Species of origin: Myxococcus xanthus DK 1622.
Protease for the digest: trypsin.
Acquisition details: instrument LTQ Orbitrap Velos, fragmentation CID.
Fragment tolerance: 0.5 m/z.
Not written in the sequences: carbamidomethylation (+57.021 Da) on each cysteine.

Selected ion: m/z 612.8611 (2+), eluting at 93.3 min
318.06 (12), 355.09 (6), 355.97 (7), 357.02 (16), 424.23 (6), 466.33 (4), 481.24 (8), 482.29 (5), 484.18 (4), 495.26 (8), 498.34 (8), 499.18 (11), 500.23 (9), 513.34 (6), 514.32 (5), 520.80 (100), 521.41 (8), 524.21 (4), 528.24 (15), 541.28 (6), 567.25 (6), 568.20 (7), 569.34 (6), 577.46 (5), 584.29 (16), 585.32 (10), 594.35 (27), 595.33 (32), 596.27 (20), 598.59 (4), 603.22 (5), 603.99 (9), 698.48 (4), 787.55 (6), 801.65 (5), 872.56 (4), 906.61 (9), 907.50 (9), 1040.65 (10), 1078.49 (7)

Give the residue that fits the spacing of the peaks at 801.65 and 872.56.
The gap comes to 70.91. The residue that fits is alanine (A), residue mass 71.04.

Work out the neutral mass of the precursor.
With 1.00728 as the proton mass, (m/z − 1.00728) × 2 = 1223.708 Da.

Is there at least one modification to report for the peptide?
No.

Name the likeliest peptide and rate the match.
* ALPAAALEDLLK	99%

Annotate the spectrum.
b5 (424.23), b6 (495.26), y10^2+ (520.80), y11^2+ (577.46), precursor-H2O^2+ (603.99), y7 (801.65), y8 (872.56), y10 (1040.65), b11 (1078.49)